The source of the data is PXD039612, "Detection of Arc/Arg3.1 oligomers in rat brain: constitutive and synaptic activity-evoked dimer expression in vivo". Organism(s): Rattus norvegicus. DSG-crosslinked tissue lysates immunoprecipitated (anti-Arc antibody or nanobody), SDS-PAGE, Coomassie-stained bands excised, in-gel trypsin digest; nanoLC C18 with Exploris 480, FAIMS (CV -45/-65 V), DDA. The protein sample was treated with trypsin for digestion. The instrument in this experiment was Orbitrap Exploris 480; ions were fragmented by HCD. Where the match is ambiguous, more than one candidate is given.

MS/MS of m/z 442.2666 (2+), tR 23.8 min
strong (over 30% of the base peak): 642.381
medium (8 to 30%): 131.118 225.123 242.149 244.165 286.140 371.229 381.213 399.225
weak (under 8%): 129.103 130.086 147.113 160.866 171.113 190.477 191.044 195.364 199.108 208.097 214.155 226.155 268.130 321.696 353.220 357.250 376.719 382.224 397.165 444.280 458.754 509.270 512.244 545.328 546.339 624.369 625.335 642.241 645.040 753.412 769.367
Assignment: IQPTSLPK, 99%
Precursor mass error: +1.3 ppm
Backbone bonds with an ion: 6 of 7
From protein: Microtubule-associated protein 4 (Map4, Q5M7W5)
Observed mass: 882.519 Da
Fragment annotation: y1-H2O 129.103, y1-NH3 130.086, y1 147.113, int. PT-CO 171.113, int. PT 199.108, a2 214.155, b2-NH3 225.123, y2-H2O 226.155, b2 242.149, y2 244.165, int. PTS-H2O 268.130, int. PTS 286.140, y6^2 321.696, y3 357.250, y7-H2O^2 376.719, int. PTSL 399.225, y4 444.280, b5-H2O 509.270, y5 545.328, y6-H2O 624.369, y6 642.381, y7-NH3 753.412